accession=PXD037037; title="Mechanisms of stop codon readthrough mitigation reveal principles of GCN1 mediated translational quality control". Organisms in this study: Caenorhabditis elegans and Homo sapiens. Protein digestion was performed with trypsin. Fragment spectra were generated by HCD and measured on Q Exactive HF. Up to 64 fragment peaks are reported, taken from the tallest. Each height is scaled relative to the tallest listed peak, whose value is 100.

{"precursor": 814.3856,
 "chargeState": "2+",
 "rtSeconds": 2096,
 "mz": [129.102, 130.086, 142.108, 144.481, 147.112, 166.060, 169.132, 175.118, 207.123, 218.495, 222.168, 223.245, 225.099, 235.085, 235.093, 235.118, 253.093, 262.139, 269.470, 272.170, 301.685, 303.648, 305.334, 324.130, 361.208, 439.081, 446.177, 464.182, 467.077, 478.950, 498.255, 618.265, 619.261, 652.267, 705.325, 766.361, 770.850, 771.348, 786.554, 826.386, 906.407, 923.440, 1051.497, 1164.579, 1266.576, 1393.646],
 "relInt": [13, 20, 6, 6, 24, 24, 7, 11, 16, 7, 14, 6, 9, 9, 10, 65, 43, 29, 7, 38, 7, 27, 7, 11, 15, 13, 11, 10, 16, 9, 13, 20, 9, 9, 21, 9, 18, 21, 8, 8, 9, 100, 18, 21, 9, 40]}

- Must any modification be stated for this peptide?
  Yes. On the peptide: carbamidomethylation on C11.

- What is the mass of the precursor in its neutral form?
  1626.757 Da, the result of (m/z minus 1.00728) times 2.

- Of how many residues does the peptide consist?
  A total of 15 residues.

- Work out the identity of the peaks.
  175.118 y1+, 207.123 a2+, 235.118 b2+, 272.170 y2+, 446.177 b5-H2O+, 464.182 b5+, 705.325 b7+, 826.386 y7+, 906.407 y8-NH3+, 923.440 y8+, 1051.497 y9+, 1164.579 y10+, 1393.646 y13+

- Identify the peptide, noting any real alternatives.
  PHGGDLQPPAC[Carbamidomethyl]PEPR 99%

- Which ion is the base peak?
  It is y8+ at m/z 923.440: the last 8 residues (PPACPEPR), charge 1+.